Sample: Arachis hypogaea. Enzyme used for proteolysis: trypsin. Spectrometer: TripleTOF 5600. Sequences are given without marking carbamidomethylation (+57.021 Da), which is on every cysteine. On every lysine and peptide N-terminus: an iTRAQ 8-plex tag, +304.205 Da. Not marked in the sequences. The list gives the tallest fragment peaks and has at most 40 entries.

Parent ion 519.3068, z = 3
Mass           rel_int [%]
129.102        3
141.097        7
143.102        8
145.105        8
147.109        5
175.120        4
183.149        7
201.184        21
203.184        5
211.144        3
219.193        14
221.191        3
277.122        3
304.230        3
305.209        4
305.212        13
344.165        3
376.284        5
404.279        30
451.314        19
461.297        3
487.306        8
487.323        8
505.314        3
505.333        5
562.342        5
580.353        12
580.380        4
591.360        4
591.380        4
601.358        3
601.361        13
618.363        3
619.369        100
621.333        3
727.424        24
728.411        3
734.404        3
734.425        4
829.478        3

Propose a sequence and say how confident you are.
{"VTNPLFEK": "confident, 99%"}

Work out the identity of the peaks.
451.314 y1, 580.353 y2, 727.424 y3, 404.279 b1, 505.333 b2, 619.369 b3, 562.342 y2-H2O, 487.323 b2-H2O, 601.361 b3-H2O, 376.284 a1, 591.380 a3, 183.149 int. PL-CO, 211.144 int. PL, 305.212 cleaved tag

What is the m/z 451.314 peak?
The ion y1 accounts for m/z 451.314: the last residue (K), charge 1+.

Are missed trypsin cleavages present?
Count: 0.

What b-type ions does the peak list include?
b1, b2 and b3.